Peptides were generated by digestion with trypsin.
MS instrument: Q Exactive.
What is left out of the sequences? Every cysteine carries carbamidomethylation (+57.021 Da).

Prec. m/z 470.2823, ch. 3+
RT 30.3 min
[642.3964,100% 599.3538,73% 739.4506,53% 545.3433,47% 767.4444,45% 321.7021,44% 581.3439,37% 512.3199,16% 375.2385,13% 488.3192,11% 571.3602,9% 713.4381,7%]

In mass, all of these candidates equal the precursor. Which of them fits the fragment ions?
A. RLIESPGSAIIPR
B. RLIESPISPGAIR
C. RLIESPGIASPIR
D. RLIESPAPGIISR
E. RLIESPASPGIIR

Select D (RLIESPAPGIISR).

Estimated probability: 0.99
Matched peaks: y6 642.3964; b5 599.3538; a7 739.4506; y5 545.3433; b7 767.4444; y6²⁺ 321.7021; b5-H2O 581.3439; b4 512.3199; y3 375.2385; y4 488.3192; a5 571.3602; y7 713.4381